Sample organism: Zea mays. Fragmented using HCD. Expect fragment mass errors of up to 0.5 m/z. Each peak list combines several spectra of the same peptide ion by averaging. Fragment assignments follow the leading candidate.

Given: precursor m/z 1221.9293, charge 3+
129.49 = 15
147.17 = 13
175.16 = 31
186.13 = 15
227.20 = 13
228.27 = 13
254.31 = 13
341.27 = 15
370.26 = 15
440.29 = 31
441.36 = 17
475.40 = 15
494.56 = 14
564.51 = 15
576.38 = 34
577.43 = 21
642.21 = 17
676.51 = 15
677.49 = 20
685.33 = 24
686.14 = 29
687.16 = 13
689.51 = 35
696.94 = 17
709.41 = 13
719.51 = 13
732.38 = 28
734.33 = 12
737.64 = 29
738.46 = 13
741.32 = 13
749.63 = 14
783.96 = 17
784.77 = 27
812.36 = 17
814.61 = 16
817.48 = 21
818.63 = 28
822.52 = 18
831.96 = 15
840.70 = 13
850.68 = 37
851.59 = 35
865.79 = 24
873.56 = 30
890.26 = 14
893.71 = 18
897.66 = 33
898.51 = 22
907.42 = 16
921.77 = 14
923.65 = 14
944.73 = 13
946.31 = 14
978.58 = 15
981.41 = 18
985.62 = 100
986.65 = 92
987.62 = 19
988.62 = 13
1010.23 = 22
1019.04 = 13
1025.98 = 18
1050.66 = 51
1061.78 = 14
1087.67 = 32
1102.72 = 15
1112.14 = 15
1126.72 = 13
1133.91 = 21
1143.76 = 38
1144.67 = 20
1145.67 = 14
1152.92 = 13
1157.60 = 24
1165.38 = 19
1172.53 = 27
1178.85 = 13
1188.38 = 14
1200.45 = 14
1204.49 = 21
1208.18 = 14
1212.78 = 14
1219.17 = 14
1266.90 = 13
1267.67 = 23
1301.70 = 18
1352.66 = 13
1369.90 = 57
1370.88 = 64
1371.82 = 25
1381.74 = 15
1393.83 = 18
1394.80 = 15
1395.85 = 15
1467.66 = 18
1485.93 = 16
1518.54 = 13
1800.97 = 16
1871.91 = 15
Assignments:
175.16	y1+ +R
475.40	y4+ +TAQ
576.38	y5+ +T
689.51	y6+ +L
817.48	y7+ +Q
985.62	y9+ +PA
1143.76	y11+ +GT
1369.90	y13+ +PE
254.31	b2+ +RP
341.27	b3+ +S
440.29	b4+ +V
737.64	b7+ +PTV
850.68	b8+ +I
921.77	b9+ +A
1050.66	b10+ +E
1266.90	b12+ +TD
1381.74	b13+ +D
783.96	b15++ +NA
897.66	b17++ +NI
1025.98	b20++ +AN(+0.98)A
1126.72	y11-NH3+
719.51	b7-H2O+
738.46	b7+ isotope
1144.67	y11+ isotope
Rank 1: RPSVPTVIAETDDNANIAN(+0.98)AEDPEGTPAQLTTAQR
Estimated confidence: tentative, 55%
Competing matches: RPSVPTVIAETDDNANIANAEDPEGTPAQ(+0.98)LTTAQR, doubtful, 20%; RPSVPTVIAETDDNAN(+0.98)IANAEDPEGTPAQLTTAQR, doubtful, 15%; RPSVPTVIAETDDN(+0.98)ANIANAEDPEGTPAQLTTAQR, doubtful, 5%
The peaks do not settle the modification site.